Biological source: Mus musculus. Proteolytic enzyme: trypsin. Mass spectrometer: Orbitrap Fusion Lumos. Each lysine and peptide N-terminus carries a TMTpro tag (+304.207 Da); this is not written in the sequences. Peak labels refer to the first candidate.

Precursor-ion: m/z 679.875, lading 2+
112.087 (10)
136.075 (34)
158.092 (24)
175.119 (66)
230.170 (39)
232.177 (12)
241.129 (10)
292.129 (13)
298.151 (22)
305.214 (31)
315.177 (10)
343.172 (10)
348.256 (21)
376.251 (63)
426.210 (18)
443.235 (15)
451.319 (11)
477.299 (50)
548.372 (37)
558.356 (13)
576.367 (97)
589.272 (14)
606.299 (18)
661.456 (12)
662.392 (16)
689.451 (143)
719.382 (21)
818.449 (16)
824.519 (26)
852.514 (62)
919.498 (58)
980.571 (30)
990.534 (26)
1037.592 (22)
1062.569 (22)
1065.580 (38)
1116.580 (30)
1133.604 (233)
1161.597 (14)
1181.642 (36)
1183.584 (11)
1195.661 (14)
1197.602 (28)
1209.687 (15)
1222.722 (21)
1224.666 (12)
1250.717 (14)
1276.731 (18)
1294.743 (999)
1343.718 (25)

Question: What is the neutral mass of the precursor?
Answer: The neutral mass is 1357.735 Da, from (m/z − 1.00728) × 2.

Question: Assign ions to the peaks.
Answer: y1 +R 175.119, b1 +A 376.251, b2 +T 477.299, b3 +V 576.367, b4 +L 689.451, b5 +Y 852.514, b6 +Q 980.571, b7 +G 1037.592, y1-NH3 158.092, y3-CH4SO 315.177, y4-CH4SO 443.235, y5-CH4SO 606.299, y6-CH4SO 719.382, y7-CH4SO 818.449, y8-CH4SO 919.498, b3-H2O 558.356, a1 348.256, a3 548.372, a4 661.456, a5 824.519, R-NH3 immonium 112.087, Y immonium 136.075, cleaved tag 305.214

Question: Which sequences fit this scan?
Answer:
1. ATVLYQGM(ox)R, 0.99

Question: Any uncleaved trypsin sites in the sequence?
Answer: Zero.

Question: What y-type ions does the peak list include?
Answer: y1.

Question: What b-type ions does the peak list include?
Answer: b1, b2, b3, b4, b5, b6 and b7.